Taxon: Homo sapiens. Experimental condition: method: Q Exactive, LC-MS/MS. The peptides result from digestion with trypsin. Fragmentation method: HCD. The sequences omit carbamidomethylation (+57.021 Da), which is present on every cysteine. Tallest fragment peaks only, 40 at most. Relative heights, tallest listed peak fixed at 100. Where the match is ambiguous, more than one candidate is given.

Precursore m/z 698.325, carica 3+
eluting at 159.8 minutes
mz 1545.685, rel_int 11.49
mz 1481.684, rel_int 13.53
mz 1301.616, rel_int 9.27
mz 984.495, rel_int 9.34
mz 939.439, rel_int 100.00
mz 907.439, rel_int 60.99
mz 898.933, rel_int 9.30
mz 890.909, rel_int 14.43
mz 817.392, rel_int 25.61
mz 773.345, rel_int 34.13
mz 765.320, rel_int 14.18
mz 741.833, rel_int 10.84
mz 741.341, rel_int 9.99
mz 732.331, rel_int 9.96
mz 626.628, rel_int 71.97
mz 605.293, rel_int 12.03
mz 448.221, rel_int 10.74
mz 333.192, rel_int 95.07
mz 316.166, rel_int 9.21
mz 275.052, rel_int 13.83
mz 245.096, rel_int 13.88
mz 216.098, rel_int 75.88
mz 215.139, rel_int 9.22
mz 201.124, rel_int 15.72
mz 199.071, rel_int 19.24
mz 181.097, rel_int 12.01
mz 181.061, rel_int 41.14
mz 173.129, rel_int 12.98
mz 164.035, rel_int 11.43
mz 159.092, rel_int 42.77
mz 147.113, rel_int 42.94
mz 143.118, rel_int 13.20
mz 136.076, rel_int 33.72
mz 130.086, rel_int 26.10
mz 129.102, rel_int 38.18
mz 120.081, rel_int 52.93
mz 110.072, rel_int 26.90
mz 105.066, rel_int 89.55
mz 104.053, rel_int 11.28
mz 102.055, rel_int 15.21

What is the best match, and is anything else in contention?
SQPM[+15.9949]GLWRQVEGMEDWK [very strong]

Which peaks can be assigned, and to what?
ion	m/z
Imm-E	102.055
Imm-M	104.053
y1-H2O	129.102
y1-NH3	130.086
y1	147.113
Imm-W	159.092
b2-NH3	199.071
b2	216.098
internal PM[+15.9949]	245.096
y2-NH3	316.166
y2	333.192
y3	448.221
y15^3	626.628
y11^2	732.331
y6	765.320
y13^2	817.392
y14^2	890.909
y15-CH4SO^2	907.439
y15^2	939.439